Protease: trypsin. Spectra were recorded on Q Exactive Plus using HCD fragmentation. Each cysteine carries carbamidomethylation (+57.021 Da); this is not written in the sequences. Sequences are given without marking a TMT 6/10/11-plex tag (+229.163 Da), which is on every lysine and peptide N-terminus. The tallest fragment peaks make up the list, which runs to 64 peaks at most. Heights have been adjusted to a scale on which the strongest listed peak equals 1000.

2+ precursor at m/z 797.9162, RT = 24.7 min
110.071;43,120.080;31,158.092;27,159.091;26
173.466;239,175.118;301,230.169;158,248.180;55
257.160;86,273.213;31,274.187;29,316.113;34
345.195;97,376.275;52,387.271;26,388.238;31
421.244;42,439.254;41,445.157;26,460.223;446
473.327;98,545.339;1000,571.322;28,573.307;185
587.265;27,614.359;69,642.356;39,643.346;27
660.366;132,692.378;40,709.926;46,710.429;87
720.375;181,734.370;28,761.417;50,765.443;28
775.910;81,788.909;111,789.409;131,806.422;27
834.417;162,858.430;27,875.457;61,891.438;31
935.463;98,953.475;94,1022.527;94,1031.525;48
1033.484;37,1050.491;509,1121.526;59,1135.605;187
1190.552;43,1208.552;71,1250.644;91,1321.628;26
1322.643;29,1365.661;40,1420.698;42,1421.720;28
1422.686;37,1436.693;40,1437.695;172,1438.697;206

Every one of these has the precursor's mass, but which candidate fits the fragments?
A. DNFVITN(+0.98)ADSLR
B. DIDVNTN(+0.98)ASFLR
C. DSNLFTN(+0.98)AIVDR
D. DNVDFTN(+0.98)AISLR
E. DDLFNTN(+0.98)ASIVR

E: DDLFNTN(+0.98)ASIVR.

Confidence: confident
Peaks accounted for:
ion	m/z
imm F	120.080
y1-NH3+	158.092
y1+	175.118
cleaved tag	230.169
y2-NH3+	257.160
y2+	274.187
b1+	345.195
y3+	387.271
b2+	460.223
y5+	545.339
b3+	573.307
y6-H2O+	642.356
y6-NH3+	643.346
y6+	660.366
a4+	692.378
b4+	720.375
y7+	761.417
precursor-H2O++	788.909
precursor-NH3++	789.409
a5+	806.422
b5+	834.417
y8-NH3+	858.430
y8+	875.457
b6+	935.463
y9+	1022.527
b7+	1050.491
b8+	1121.526
y10+	1135.605
b9-H2O+	1190.552
b9+	1208.552
y11+	1250.644
b11+	1420.698